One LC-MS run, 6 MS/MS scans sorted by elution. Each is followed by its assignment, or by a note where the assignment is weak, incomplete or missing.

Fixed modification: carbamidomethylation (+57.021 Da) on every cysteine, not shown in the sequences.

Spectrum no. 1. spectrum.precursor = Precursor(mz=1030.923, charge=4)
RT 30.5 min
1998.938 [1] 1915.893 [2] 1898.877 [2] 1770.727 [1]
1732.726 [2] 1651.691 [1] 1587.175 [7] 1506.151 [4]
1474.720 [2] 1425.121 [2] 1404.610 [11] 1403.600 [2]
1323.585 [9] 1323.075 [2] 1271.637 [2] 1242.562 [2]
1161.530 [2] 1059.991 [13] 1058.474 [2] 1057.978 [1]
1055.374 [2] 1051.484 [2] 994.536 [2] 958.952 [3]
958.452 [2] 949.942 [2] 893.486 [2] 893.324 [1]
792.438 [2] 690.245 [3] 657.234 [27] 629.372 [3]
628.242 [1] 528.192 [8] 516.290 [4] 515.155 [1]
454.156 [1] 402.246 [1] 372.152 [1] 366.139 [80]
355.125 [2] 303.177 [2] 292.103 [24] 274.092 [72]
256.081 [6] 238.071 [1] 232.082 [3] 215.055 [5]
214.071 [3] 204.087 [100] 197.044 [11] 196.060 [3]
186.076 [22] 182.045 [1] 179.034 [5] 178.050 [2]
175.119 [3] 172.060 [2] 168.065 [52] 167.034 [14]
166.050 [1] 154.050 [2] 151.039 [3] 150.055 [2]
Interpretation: QDQCIYN[+2204.7724]TTYLNVQR
P(correct): 90%
Elemental formula: C165H262N30O89S; Matched intensity: 82%; Stretches of unproven order: Q1-Q3, C4-I5, Y6-N7
Explained peaks:
m/z 175.119: y1
m/z 303.177: y2
m/z 402.246: y3
m/z 516.290: y4
m/z 629.372: y5
m/z 792.438: y6
m/z 893.486: y7
m/z 994.536: y8
m/z 1271.637: y10
m/z 372.152: b3
m/z 355.125: b3-NH3
m/z 515.155: b4-NH3
m/z 628.242: b5-NH3
m/z 168.065: ox HexNAc-2H2O
m/z 186.076: ox HexNAc-H2O
m/z 204.087: ox HexNAc
m/z 274.092: ox NeuAc-H2O
m/z 292.103: ox NeuAc
m/z 366.139: ox HexHexNAc
m/z 528.192: ox Hex2HexNAc
m/z 657.234: ox HexHexNAcNeuAc
m/z 958.452: Y0++
m/z 1059.991: Y1++
m/z 1161.530: Y2++
m/z 1242.562: Y3++
m/z 1323.585: Y4++
m/z 1404.610: Y5++
m/z 1915.893: Y0
m/z 958.952: Y0++ M+1

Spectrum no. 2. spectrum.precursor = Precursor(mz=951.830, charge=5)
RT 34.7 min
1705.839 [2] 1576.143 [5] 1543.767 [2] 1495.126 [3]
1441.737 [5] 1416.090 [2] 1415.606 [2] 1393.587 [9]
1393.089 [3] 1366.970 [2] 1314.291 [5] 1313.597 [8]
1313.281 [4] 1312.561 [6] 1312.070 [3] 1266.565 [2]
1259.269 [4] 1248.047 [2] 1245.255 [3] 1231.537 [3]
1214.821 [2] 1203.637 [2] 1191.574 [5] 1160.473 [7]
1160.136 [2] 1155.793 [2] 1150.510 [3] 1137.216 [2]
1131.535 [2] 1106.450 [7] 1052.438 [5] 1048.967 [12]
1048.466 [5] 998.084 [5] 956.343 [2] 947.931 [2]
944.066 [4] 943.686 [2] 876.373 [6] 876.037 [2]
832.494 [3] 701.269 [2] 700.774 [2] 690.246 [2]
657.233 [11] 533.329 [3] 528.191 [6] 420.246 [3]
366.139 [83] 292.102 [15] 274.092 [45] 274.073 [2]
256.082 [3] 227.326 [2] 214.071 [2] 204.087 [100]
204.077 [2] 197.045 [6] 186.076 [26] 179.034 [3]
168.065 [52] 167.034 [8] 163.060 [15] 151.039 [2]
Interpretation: unassigned

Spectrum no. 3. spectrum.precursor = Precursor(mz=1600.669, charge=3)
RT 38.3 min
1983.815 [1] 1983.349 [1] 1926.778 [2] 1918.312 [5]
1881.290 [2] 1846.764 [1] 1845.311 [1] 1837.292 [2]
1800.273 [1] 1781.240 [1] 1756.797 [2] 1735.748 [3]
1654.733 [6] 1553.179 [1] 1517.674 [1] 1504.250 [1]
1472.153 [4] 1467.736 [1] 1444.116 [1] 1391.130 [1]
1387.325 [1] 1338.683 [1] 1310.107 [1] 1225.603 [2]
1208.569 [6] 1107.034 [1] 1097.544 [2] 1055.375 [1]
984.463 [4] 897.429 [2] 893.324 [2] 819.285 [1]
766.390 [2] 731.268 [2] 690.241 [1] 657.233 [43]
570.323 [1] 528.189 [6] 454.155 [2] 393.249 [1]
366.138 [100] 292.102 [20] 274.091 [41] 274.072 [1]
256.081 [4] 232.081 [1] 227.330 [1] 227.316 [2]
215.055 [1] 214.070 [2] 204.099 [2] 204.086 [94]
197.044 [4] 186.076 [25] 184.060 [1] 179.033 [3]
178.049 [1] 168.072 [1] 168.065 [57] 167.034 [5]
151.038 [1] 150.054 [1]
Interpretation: TLNQSSDELQLSMGNAMFVK with an N-glycan of about 2587 Da, composition not settled
P(correct): 90%
Explained peaks:
m/z 393.249: y3
m/z 766.390: y7
m/z 897.429: y8
m/z 984.463: y9
m/z 1097.544: y10
m/z 1225.603: y11
m/z 1338.683: y12
m/z 1467.736: y13
m/z 1756.797: y16
m/z 1208.569: y11-NH3
m/z 168.065: ox HexNAc-2H2O
m/z 186.076: ox HexNAc-H2O
m/z 204.086: ox HexNAc
m/z 274.091: ox NeuAc-H2O
m/z 292.102: ox NeuAc
m/z 366.138: ox HexHexNAc
m/z 528.189: ox Hex2HexNAc
m/z 657.233: ox HexHexNAcNeuAc
m/z 1107.034: Y0++
m/z 1310.107: Y2++
m/z 1391.130: Y3++
m/z 1472.153: Y4++
m/z 1553.179: Y5++

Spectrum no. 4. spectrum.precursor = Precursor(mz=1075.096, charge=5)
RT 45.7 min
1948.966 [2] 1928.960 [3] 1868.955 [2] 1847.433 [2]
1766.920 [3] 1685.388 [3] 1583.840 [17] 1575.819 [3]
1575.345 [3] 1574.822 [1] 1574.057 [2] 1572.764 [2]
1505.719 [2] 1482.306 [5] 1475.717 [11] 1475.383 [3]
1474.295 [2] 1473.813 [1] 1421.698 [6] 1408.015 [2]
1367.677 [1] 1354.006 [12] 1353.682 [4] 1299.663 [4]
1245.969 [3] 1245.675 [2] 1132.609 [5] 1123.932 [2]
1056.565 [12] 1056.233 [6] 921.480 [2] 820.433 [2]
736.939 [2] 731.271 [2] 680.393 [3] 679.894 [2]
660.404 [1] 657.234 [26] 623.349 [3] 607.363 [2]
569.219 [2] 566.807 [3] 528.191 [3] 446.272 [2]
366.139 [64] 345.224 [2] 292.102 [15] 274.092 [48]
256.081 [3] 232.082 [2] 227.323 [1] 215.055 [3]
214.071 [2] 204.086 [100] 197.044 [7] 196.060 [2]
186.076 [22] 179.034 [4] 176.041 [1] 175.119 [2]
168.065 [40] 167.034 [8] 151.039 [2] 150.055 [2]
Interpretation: LSLHRPALEDLLLGSEAN[+2407.8518]LTCTLTGLR
P(correct): 90%
Elemental formula: C220H368N44O107S; Matched intensity: 79%; Stretches of unproven order: L1-R5, P6-D10, L13-L19, T22-L23, G25-L26
Explained peaks:
m/z 175.119: y1
m/z 345.224: y3
m/z 446.272: y4
m/z 660.404: y6
m/z 820.433: y7
m/z 921.480: y8
m/z 607.363: b5
m/z 1132.609: b10
m/z 566.807: b10++
m/z 623.349: b11++
m/z 679.894: b12++
m/z 1475.717: y14-NH3
m/z 168.065: ox HexNAc-2H2O
m/z 186.076: ox HexNAc-H2O
m/z 204.086: ox HexNAc
m/z 274.092: ox NeuAc-H2O
m/z 292.102: ox NeuAc
m/z 366.139: ox HexHexNAc
m/z 528.191: ox Hex2HexNAc
m/z 657.234: ox HexHexNAcNeuAc
m/z 1056.233: Y1+++
m/z 1123.932: Y2+++
m/z 1482.306: Y0++
m/z 1583.840: Y1++
m/z 1685.388: Y2++
m/z 1847.433: Y4++
m/z 680.393: b12++ M+1
m/z 1056.565: Y1+++ M+1

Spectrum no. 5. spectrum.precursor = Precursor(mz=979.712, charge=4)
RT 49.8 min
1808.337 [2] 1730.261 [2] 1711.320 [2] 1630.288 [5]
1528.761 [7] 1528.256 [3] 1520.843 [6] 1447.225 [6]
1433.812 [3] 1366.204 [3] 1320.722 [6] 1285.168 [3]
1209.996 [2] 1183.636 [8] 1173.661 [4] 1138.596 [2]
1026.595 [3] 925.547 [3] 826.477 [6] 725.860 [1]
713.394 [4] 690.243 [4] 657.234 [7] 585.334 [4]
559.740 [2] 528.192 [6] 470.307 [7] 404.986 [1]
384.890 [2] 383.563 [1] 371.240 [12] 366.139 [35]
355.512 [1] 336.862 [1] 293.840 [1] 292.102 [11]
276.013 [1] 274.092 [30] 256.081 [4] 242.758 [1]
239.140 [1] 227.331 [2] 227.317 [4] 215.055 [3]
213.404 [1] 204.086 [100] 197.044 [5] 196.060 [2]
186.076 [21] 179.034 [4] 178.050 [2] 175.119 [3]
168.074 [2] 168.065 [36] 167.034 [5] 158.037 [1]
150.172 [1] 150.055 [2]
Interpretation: VSN[+1751.6242]QTLSLFFTVLQDVPVR isolated at M+1
P(correct): 90%
Elemental formula: C166H268N30O77; Matched intensity: 82%; Stretches of unproven order: V1-L6, P17-V18
Explained peaks:
m/z 175.119: y1
m/z 371.240: y3
m/z 470.307: y4
m/z 585.334: y5
m/z 713.394: y6
m/z 826.477: y7
m/z 925.547: y8
m/z 1026.595: y9
m/z 1173.661: y10
m/z 1320.722: y11
m/z 1433.812: y12
m/z 1520.843: y13
m/z 168.065: ox HexNAc-2H2O
m/z 186.076: ox HexNAc-H2O
m/z 204.086: ox HexNAc
m/z 274.092: ox NeuAc-H2O
m/z 292.102: ox NeuAc
m/z 366.139: ox HexHexNAc
m/z 528.192: ox Hex2HexNAc
m/z 657.234: ox HexHexNAcNeuAc
m/z 1183.636: Y1++
m/z 1285.168: Y2++
m/z 1366.204: Y3++
m/z 1447.225: Y4++
m/z 1528.256: Y5++
m/z 1528.761: Y5++ M+1

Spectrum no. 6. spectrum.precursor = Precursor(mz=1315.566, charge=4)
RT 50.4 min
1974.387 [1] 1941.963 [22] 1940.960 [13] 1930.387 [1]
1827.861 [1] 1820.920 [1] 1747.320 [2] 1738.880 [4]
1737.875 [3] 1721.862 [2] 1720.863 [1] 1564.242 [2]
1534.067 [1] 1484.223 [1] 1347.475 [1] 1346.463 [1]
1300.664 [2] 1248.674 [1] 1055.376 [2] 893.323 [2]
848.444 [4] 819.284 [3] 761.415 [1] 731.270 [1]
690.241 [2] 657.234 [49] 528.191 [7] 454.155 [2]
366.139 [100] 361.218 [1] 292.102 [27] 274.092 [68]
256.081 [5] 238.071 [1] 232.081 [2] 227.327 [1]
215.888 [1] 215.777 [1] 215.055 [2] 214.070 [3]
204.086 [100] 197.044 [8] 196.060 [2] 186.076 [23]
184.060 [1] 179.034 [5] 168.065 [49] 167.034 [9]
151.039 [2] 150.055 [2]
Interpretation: no confident match

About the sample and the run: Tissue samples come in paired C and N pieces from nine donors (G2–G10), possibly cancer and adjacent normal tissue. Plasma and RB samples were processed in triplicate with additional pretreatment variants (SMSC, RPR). The sample: material: plasma. Protein cleavage by trypsin. For these spectra the fragmentation method was HCD.